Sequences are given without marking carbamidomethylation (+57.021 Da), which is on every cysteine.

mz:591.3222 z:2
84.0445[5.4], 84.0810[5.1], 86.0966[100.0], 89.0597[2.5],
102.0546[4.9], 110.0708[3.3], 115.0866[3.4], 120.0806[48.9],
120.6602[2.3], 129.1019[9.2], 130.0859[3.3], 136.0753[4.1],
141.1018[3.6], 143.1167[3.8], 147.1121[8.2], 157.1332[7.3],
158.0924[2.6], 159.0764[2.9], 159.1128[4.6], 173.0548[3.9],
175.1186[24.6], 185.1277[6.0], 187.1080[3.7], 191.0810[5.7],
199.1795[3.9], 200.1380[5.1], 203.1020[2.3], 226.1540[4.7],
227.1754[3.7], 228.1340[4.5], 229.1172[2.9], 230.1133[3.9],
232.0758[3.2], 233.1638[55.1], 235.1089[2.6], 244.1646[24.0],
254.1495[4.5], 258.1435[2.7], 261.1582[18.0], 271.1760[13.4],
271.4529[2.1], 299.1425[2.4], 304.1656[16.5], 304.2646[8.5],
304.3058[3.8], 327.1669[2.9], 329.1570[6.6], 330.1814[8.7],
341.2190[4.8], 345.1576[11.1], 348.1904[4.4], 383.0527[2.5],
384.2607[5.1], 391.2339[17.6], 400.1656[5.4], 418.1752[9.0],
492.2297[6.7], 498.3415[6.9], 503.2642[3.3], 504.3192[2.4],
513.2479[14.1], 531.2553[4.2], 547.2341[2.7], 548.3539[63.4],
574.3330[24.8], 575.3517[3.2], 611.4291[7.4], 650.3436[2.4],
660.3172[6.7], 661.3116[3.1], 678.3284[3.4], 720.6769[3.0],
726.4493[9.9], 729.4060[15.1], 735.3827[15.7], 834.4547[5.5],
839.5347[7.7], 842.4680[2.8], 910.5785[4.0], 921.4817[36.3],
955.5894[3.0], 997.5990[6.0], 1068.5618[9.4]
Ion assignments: imm(K-NH3) 84.08, imm(L/I) 86.10, imm(F) 120.08, y1-H2O 129.10, y1-NH3 130.09, y1 147.11, int AL-CO 157.13, int SV-CO 159.11, int AL 185.13, int SV 187.11, y2-H2O 226.15, int CA 232.08, a2 233.16, int FS 235.11, y2 244.16, b2 261.16, b3-H2O 330.18, int CAL 345.16, b3 348.19, y3 391.23, int SVCA 418.18, y4 504.32, y5 575.35, b6-H2O 660.32, b6 678.33, y6 735.38, y7 834.45, y8 921.48, y9 1068.56
ID: IFSVCALFPK
Match probability: 0.99
Next best: none close
Modifications: only the fixed ones | Molecular formula: C57H88N12O13S | Theoretical neutral mass: 1180.6315 Da | Precursor error: -1.4 ppm | Intensity explained: 54% | Bonds covered: 9 of 9 | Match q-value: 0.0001 | Source protein: Serine/threonine-protein kinase ROP17 (rop17, Q2PAY3) | Organism: Toxoplasma gondii | Measured neutral mass: 1180.630 Da

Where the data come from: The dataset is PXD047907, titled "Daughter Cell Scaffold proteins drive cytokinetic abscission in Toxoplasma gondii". Biological source: Toxoplasma gondii GT1. Sample details: material: tachyzoites. Proteins were subjected to digestion with trypsin. The measurements were made on Q Exactive.